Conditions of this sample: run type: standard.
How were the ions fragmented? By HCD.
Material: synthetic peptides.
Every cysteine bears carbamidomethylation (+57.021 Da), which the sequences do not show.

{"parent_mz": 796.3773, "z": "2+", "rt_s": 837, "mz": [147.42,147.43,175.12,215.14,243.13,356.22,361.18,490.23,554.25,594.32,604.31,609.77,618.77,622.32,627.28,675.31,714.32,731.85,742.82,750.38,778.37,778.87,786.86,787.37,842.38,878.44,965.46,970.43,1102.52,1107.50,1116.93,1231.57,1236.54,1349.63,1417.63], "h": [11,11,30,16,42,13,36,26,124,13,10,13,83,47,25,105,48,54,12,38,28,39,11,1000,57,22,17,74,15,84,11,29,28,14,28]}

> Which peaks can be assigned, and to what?
y1 +R 175.12 | y3 +GE 361.18 | y4 +E 490.23 | y5 +H 627.28 | y6 +S 714.32 | y7 +Q 842.38 | y8 +Q 970.43 | y9 +H 1107.50 | y9++ 554.25 | y10 +E 1236.54 | y10++ 618.77 | y11 +L 1349.63 | y11++ 675.31 | y12++ +L 731.85 | b2 +EL 243.13 | b3 +L 356.22 | b5 +EH 622.32 | b6 +Q 750.38 | b7 +Q 878.44 | b8 +S 965.46 | b9 +H 1102.52 | b10 +E 1231.57 | b12 +GE 1417.63 | y10-H2O++ 609.77 | b5-H2O 604.31 | a2 215.14 | a5 594.32 | precursor-H2O++ 787.37

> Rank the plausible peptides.
ELLEHQQSHEGER [99%]